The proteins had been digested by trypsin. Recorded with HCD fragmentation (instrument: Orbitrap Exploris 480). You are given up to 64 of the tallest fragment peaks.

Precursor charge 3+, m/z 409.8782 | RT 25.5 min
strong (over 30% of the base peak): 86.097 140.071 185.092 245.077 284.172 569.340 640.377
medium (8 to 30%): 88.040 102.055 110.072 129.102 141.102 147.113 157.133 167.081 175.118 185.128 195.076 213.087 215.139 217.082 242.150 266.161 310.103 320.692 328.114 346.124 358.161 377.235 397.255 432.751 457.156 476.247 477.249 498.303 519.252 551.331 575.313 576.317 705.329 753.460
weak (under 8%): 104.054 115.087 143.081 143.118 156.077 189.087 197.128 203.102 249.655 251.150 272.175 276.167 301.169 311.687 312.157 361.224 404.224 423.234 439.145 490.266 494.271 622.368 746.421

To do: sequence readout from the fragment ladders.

The precursor's neutral mass is 1226.613 Da, given m/z 409.8782 and charge 3+.

y series (read from the C-terminus; start 19.018, water plus a proton):
y1 147.113: +128.095 = K
y2 284.172: +137.059 = H
y3 397.255: +113.083 = L/I
y4 498.303: +101.048 = T
y5 569.340: +71.037 = A
y6 640.377: +71.037 = A
y7 753.460: +113.083 = L/I
Delta (MH+ - last y): 474.16 = unidentified residues

What the steps support is [474.16 Da]LAATLHK; they leave the rest open. L = Leu or Ile.

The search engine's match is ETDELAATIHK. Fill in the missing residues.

474.16 Da is ETDE, whose residues add up to 474.160.
The peptide's calculated mass is 1226.614 Da.

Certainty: 0.99
Identified fragments:
86.097,imm(L/I)
245.077,internal DE
284.172,y2
569.340,y5
640.377,y6
498.303,y4
217.082,internal TD
102.055,a1
320.692,y6^2+
110.072,imm(H)
213.087,b2-H2O
432.751,y8-H2O^2+
266.161,y2-H2O
753.460,y7
147.113,y1
88.040,imm(D)
457.156,b4-H2O
328.114,b3-H2O
215.139,internal TI
397.255,y3
358.161,internal DEL
377.235,y7^2+
157.133,internal LA-CO
346.124,b3
185.128,internal LA
129.102,y1-H2O
551.331,y5-H2O
251.150,internal IH
115.087,internal AA-CO
197.128,internal TI-H2O
423.234,internal ATIH
311.687,y6-H2O^2+
490.266,y9-H2O^2+
276.167,y5-H2O^2+
622.368,y6-H2O
203.102,a2
249.655,y4^2+
189.087,internal TD-CO
143.081,internal AA